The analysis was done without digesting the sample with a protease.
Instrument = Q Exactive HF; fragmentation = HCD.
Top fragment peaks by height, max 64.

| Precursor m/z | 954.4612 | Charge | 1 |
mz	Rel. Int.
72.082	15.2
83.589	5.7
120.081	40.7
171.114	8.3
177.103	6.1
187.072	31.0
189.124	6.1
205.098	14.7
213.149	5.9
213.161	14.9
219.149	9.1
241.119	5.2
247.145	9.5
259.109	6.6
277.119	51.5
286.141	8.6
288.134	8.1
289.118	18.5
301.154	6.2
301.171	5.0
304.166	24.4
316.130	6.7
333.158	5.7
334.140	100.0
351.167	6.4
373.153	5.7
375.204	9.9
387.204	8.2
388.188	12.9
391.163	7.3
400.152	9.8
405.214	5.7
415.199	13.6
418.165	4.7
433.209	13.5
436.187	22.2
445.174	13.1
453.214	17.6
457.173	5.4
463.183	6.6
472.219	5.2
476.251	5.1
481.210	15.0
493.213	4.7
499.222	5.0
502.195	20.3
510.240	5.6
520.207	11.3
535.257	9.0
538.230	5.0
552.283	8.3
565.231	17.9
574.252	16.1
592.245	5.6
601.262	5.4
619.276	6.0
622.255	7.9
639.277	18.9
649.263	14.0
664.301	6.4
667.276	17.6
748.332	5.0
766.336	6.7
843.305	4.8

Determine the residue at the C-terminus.
V, that is, valine.

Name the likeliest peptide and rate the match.
  GEFEGFVAV [firm]

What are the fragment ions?
* 334.140 = b3
* 120.081 = F immonium
* 187.072 = b2
* 304.166 = int GFV
* 502.195 = b5-H2O
* 639.277 = a6
* 667.276 = b6
* 72.082 = V immonium
* 481.210 = int FEGF
* 649.263 = b6-H2O
* 433.209 = int EGFV
* 445.174 = b4-H2O
* 520.207 = b5
* 375.204 = int GFVA
* 171.114 = y2-H2O
* 766.336 = b7
* 463.183 = b4
* 189.124 = y2
* 748.332 = b7-H2O

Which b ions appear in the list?
b2, b3, b4, b5, b6 and b7.

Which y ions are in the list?
y2.